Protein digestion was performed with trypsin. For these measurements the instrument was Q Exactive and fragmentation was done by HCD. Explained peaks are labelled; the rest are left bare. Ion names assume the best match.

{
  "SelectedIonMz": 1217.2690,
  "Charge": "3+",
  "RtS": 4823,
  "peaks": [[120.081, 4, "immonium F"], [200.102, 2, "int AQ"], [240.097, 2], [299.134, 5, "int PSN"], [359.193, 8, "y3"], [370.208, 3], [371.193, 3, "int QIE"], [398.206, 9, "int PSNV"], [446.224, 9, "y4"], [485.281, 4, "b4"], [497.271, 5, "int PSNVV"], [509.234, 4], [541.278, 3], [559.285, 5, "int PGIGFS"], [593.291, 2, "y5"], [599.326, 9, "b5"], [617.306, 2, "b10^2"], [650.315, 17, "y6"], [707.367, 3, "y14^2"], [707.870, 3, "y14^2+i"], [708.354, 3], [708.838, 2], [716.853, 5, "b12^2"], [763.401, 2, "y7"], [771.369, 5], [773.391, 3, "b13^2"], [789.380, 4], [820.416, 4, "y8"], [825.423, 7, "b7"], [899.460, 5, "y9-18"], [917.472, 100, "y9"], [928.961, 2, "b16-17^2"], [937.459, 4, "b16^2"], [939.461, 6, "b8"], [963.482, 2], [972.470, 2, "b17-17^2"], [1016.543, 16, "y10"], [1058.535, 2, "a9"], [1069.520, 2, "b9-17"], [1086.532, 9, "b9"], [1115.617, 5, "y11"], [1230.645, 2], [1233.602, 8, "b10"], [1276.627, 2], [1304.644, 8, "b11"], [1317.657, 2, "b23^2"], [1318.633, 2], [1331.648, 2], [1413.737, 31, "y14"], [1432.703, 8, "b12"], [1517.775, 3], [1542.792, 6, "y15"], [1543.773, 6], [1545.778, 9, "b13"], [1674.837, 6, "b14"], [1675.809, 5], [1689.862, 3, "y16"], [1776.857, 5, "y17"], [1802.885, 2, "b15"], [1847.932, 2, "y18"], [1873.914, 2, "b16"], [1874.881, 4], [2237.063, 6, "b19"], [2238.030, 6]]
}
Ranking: {"TLNRNPENFFAQIEQASFEPSNVVPGIGFSPDK": "near certain, 99%"}
Modified residues: none
Bonds covered: 24 of 32
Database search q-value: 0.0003
Neutral mass: 3648.785 Da
Order taken from the database: T1-R4, P6-E7, P20-N22, P31-K33